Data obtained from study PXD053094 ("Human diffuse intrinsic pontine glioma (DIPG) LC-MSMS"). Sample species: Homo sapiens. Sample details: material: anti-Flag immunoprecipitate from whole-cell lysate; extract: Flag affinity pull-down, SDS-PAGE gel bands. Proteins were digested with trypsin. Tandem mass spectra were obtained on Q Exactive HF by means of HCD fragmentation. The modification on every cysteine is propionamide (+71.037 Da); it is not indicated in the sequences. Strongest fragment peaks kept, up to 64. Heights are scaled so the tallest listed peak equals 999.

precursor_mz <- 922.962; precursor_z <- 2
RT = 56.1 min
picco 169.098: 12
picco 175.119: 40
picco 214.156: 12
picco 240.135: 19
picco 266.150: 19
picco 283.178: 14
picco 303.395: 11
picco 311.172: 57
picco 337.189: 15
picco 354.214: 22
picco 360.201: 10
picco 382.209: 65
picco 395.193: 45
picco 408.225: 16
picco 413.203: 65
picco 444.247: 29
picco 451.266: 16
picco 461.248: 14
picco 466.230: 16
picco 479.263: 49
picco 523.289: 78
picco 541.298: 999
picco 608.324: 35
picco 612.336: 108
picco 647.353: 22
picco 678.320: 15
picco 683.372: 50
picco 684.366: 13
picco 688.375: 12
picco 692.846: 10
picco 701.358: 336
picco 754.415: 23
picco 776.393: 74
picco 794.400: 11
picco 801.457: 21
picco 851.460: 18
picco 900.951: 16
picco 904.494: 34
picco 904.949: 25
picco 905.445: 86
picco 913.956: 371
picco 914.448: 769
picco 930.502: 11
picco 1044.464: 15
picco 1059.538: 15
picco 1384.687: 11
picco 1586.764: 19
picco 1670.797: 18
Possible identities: {"QISDGEREELNLTANR": "very strong"}
Modified residues: none | Monoisotopic mass: 1843.9024 Da | Protein: BAG family molecular chaperone regulator 2 (BAG2, O95816) | Taxon: Homo sapiens
Ion assignments: y1 (175.119), a2 (214.156), b3-H2O (311.172), y3 (360.201), y4 (461.248), y10++ (608.324), y6 (688.375), b12++ (692.846), y12++ (701.358), y7 (801.457), parent-H2O++ (913.956), parent-NH3++ (914.448), y8 (930.502), b9 (1044.464), y9 (1059.538), b12 (1384.687), y14-NH3 (1586.764), b15 (1670.797)